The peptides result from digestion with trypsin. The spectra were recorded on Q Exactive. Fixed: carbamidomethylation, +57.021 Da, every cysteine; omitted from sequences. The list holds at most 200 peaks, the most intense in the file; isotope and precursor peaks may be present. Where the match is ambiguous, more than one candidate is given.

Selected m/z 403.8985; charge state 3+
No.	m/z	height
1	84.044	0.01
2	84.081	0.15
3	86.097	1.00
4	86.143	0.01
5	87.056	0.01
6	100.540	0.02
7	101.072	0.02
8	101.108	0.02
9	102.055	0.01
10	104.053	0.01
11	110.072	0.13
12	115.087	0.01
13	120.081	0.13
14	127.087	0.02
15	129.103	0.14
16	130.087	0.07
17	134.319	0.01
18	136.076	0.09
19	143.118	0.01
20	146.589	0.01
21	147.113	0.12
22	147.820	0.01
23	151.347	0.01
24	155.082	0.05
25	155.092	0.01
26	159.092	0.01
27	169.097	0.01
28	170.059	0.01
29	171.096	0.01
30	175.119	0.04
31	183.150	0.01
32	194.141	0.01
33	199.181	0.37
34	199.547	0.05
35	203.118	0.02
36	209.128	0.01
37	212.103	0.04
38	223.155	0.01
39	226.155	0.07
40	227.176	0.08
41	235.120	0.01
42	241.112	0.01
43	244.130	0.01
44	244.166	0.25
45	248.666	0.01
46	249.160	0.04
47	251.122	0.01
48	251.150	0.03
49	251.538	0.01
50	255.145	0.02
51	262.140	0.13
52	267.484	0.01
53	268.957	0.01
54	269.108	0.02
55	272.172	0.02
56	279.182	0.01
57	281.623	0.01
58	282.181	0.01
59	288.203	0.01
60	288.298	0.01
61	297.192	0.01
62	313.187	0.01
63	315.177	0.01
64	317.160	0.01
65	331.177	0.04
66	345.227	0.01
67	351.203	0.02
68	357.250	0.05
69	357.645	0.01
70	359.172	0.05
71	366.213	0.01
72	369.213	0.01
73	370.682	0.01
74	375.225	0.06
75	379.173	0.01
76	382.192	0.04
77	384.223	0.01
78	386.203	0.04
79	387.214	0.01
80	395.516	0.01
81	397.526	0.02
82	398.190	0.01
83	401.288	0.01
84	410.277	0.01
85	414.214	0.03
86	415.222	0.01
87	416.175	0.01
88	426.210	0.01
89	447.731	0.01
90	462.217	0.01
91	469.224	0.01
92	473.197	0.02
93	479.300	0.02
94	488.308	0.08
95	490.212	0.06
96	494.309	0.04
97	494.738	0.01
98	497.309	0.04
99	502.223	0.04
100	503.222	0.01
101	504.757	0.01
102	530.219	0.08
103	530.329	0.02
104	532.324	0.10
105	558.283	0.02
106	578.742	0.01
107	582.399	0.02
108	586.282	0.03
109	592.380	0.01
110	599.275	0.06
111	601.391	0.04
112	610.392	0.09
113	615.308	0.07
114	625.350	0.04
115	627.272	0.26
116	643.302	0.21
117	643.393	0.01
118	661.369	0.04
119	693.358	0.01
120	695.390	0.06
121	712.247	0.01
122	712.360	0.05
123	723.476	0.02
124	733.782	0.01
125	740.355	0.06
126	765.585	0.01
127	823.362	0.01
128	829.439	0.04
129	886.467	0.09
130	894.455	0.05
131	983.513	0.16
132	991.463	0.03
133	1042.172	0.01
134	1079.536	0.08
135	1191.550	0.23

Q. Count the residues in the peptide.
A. It contains 11 residues.

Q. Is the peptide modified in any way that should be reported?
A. Negative.

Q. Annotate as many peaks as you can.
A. 84.081 immonium K-NH3, 86.097 immonium L/I, 101.108 immonium K, 104.053 immonium M, 110.072 immonium H, 120.081 immonium F, 127.087 int. PG-CO, 129.103 y1-H2O, 130.087 y1-NH3, 147.113 y1, 155.082 int. PG, 199.181 a2, 212.103 int. PGG, 223.155 int. HL-CO, 227.176 b2, 241.112 int. MH-CO, 244.166 y2, 251.150 int. HL, 269.108 int. MH, 357.250 y3, 359.172 int. PGGF, 382.192 int. MHL, 416.175 int. FMH, 473.197 int. GFMH, 490.212 int. PGGFM, 494.309 y4, 625.350 y5, 627.272 int. PGGFMH, 829.439 y7, 886.467 y8, 983.513 y9

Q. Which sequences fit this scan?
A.
- LLPGGFMHLPK | 0.99
Probably co-isolated: KPAISILLIDK, charge 3, m/z 404.26; its peaks: 226.155 b2, 262.140 y2, 297.192 b3, 375.225 y3, 410.277 b4, 488.308 y4, 497.309 b5, 601.391 y5, 610.392 b6, 723.476 b7